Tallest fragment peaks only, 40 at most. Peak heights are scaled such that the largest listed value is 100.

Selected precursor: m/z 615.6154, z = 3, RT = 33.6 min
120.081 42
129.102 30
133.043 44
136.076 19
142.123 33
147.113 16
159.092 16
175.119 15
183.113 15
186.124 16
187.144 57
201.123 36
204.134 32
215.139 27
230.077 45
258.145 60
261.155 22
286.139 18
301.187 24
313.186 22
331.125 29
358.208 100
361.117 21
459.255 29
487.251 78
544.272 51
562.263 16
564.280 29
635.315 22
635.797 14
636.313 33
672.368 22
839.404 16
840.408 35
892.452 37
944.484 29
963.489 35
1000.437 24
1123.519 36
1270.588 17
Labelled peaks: y1 (147.113) | y2 (204.134) | y5 (487.251) | y6 (672.368) | y8 (892.452) | y9 (963.489) | y10 (1123.519) | y10^2 (562.263) | y11 (1270.588) | y11^2 (635.797) | b2 (215.139) | y1-H2O (129.102) | y2-H2O (186.124) | a2 (187.144) | int. TDN (331.125) | int. DNM (361.117) | imm. F (120.081) | imm. C(cam) (133.043) | imm. Y (136.076)
Top candidate: ITDNMFC[+57.0215]AGYK[+57.0215]PGEGK
Confidence: possible, 45%
Other contenders: ITDNMFC[+57.0215]AGYKPGE[+57.0215]GK, unlikely, 30%; another sequence or form, unlikely, 25%

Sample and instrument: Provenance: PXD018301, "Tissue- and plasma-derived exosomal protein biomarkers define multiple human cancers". The study covers Homo sapiens and Mus musculus. The study profiles the proteome of exosomes and exomeres from cancer cell lines, tissue explants, plasma and other bodily fluids to find pan-exosome markers and cancer-specific exosomal protein biomarkers. Digestion enzyme: trypsin. MS2 fragmentation method: HCD.